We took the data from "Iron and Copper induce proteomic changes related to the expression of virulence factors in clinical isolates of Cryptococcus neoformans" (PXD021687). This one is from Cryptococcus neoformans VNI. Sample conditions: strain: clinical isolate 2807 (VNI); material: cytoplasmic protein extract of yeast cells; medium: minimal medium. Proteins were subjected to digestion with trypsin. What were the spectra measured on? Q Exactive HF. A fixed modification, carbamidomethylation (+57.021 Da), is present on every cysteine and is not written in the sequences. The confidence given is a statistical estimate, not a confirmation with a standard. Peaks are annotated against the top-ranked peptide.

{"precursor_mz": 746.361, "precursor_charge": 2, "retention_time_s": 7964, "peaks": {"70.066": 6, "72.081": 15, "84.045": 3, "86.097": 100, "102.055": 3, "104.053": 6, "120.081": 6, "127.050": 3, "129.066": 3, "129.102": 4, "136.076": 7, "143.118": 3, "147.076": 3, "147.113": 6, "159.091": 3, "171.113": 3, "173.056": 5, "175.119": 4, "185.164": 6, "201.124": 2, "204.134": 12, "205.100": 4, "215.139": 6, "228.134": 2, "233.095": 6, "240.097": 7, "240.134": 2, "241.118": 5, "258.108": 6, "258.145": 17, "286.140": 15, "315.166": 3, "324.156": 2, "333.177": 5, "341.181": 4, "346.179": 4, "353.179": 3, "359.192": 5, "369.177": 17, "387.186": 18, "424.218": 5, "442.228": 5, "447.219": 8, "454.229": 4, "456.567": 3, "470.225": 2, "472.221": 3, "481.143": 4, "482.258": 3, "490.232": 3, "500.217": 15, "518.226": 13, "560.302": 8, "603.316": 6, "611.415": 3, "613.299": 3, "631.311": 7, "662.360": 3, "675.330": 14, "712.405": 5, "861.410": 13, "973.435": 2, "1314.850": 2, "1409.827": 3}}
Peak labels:
  147.113 y1 +K
  204.134 y2 +G
  333.177 y3 +E
  447.219 y4 +N
  560.302 y5 +L
  675.330 y6 +D
  861.410 y7 +W
  173.056 b2 +DG
  286.140 b3 +I
  387.186 b4 +T
  518.226 b5 +M
  631.311 b6 +L
  129.102 y1-H2O
  315.166 y3-H2O
  369.177 b4-H2O
  500.217 b5-H2O
  613.299 b6-H2O
  258.145 a3
  359.192 a4
  490.232 a5
  603.316 a6
  143.118 int. GI-CO
  171.113 int. GI
  205.100 int. TM-CO
  215.139 int. IT
  228.134 int. LN
  233.095 int. TM
  346.179 int. ITM
  84.045 immonium E-H2O
  86.097 immonium L/I
  102.055 immonium E
  104.053 immonium M
  159.091 immonium W
Proposed sequence: DGITMLWDLNEGK, 0.99
Molecular formula: C65H102N16O22S
Calculated mass: 1490.7075 Da
Intensity explained: 72%
Backbone bonds with an ion: 11 of 12
Neutral mass: 1490.707 Da
Residues the ladder does not order: D1-G2